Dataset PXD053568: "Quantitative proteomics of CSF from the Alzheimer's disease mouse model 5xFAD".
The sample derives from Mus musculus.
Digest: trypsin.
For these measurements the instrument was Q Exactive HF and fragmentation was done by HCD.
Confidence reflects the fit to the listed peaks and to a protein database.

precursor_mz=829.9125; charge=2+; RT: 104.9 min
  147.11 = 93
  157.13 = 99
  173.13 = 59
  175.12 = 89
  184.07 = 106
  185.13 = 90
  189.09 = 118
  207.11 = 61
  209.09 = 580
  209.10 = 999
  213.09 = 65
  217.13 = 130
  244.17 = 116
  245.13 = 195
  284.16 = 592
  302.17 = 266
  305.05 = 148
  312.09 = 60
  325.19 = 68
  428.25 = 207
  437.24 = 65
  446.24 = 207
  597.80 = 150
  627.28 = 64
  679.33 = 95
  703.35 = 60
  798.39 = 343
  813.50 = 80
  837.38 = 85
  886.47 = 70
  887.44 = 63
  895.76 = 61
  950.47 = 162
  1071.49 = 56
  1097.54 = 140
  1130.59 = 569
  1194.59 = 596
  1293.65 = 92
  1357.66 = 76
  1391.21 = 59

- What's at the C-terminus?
  Lysine, written K.

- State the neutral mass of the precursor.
  1657.810 Da, i.e. (m/z − 1.00728) × 2.

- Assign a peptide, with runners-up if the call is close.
  TSIYPFLDFM[Oxidation]PSPK [0.99]

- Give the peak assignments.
  147.11 [y1] | 189.09 [b2] | 244.17 [y2] | 284.16 [b3-H2O] | 302.17 [b3] | 428.25 [y4] | 597.80 [y10++] | 679.33 [y11++] | 837.38 [y7] | 886.47 [y8-CH4SO] | 950.47 [y8] | 1097.54 [y9] | 1130.59 [y10-CH4SO] | 1194.59 [y10] | 1293.65 [y11-CH4SO] | 1357.66 [y11]

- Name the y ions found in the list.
  y1, y2, y4, y7, y8, y9, y10 and y11.

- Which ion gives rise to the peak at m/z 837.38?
  The peak at m/z 837.38 is the ion y7, which here means the last 7 residues (DFMPSPK), charge 1+.